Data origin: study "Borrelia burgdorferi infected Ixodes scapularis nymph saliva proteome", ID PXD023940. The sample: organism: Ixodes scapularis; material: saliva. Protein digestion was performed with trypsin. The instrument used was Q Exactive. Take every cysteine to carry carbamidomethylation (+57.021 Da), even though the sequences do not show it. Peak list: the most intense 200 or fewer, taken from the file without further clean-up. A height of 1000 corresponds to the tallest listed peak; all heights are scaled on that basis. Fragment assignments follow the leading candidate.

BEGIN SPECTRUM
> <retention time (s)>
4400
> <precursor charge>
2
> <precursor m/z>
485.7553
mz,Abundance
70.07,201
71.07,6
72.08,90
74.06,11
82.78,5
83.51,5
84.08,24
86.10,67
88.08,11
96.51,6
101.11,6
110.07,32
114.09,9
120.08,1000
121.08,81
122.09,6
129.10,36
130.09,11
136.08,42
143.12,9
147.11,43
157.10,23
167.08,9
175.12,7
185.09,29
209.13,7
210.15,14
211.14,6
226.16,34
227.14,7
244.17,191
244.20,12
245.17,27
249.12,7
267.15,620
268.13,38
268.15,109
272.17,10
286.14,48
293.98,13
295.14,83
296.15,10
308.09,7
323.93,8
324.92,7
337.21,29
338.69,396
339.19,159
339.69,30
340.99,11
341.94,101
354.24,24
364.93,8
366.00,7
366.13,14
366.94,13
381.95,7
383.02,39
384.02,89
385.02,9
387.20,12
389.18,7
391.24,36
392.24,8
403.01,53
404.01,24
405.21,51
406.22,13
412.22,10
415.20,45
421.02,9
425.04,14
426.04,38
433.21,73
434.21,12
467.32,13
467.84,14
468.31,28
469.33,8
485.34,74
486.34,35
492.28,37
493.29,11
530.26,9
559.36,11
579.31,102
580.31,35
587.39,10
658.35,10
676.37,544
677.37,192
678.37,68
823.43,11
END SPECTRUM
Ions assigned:
147.11 → y1 +K
244.17 → y2 +P
391.24 → y3 +F
492.28 → y4 +T
579.31 → y5 +S
676.37 → y6 +P
338.69 → y6^2
823.43 → y7 +F
412.22 → y7^2
295.14 → b2 +FF
129.10 → y1-H2O
130.09 → y1-NH3
226.16 → y2-H2O
227.14 → y2-NH3
658.35 → y6-H2O
267.15 → a2
157.10 → int PS-CO
167.08 → int PS-H2O
185.09 → int PS
249.12 → int TF
268.13 → int PST-H2O
286.14 → int PST
433.21 → int FPST
530.26 → int PSTFP
70.07 → Imm-P
74.06 → Imm-T
84.08 → Imm-K-NH3
101.11 → Imm-K
120.08 → Imm-F
71.07 → Imm-P M+1
121.08 → Imm-F M+1
122.09 → Imm-F M+2
245.17 → y2 M+1
268.15 → a2 M+1
296.15 → b2 M+1
339.19 → y6^2 M+1
339.69 → y6^2 M+2
392.24 → y3 M+1
434.21 → int FPST M+1
493.29 → y4 M+1
580.31 → y5 M+1
677.37 → y6 M+1
678.37 → y6 M+2
Likeliest peptide: FFPSTFPK
Assignment confidence: very strong
Modified residues: none; Intensity explained: 79%; Bonds covered: 7 of 7; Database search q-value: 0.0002; Species: Oryctolagus cuniculus; Stretches of unproven order: none